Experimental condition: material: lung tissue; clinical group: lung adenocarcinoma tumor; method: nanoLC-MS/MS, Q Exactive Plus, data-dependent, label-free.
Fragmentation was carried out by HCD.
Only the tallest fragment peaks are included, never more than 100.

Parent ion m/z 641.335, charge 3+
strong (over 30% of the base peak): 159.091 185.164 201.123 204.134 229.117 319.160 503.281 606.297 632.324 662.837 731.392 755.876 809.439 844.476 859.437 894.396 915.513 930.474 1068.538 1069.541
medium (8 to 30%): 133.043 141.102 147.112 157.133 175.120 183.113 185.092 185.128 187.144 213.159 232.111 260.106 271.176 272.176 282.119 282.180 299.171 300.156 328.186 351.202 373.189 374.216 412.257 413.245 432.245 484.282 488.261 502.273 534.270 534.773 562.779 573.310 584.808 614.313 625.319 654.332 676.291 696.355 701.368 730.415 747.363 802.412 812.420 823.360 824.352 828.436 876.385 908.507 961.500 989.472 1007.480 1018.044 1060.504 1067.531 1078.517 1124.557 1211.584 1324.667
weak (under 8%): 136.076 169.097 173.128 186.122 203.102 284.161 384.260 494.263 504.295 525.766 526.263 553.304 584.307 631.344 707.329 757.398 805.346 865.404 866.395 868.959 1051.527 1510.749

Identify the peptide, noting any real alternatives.
GGALLWLSGHAGTQAQGAAR
Probability: 99%

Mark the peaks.
m/z 175.120: y1
m/z 374.216: y4
m/z 502.273: y5
m/z 573.310: y6
m/z 701.368: y7
m/z 802.412: y8
m/z 859.437: y9
m/z 930.474: y10
m/z 1067.531: y11
m/z 534.270: y11^2
m/z 1124.557: y12
m/z 562.779: y12^2
m/z 1211.584: y13
m/z 606.297: y13^2
m/z 1324.667: y14
m/z 662.837: y14^2
m/z 1510.749: y15
m/z 755.876: y15^2
m/z 812.420: y16^2
m/z 868.959: y17^2
m/z 299.171: b4
m/z 412.257: b5
m/z 747.363: y15-17^2
m/z 271.176: a4
m/z 384.260: a5
m/z 961.500: precursor^2
m/z 282.119: internal SGH
m/z 159.091: imm. W